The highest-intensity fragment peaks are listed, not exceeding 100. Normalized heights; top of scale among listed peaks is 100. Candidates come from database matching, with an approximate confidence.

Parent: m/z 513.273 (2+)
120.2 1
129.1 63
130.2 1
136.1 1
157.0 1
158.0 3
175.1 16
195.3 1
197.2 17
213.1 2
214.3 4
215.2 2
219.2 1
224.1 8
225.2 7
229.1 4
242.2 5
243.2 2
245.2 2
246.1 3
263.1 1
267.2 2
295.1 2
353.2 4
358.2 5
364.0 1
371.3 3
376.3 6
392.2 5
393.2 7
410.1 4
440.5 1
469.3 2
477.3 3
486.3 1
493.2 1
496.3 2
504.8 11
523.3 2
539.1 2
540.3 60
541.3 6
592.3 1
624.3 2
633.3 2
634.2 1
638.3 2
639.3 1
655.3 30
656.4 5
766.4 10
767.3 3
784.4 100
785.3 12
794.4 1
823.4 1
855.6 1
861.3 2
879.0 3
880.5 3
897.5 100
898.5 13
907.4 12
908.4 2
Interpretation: KLEDFFAR
Certainty: confident
Monoisotopic mass: 1024.5342 Da
Bonds covered: 7 of 7
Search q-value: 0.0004
From protein: Glucose-6-phosphate 1-dehydrogenase (G6PD, P11413)
Position in protein: 97-104
Taxon: Homo sapiens
Measured neutral mass: 1024.531 Da
Termini: one end was not made by the enzyme
Residues the ladder does not order: none
Assigned peaks: 897.5 = y7, 784.4 = y6, 540.3 = y4, 655.3 = y5, 175.1 = y1, 898.5 = y7 M+1, 785.3 = y6 M+1, 766.4 = y6-H2O, 224.1 = b2-H2O, 393.2 = y3, 376.3 = y3-NH3, 541.3 = y4 M+1, 656.4 = y5 M+1, 242.2 = b2, 214.3 = a2, 229.1 = y2-NH3, 353.2 = b3-H2O, 246.1 = y2, 158.0 = y1-NH3, 371.3 = b3, 523.3 = y4-NH3, 633.3 = b5, 638.3 = y5-NH3, 486.3 = b4, 639.3 = y5-NH3 M+1

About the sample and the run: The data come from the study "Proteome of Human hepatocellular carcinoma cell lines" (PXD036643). Biological source: Homo sapiens. Sample details: run type: fraction series; strain: HCCLM3; material: cultured cells; health: hepatocellular carcinoma; medium: DMEM with 10% fetal bovine serum; extract: whole-cell lysate tryptic peptides, high-pH reversed-phase fractionated; fraction: 5. Proteins were cut into peptides with trypsin. MS instrument: Q Exactive HF | fragmentation: HCD. Fragments were measured at unit resolution, so match them within 0.5 m/z.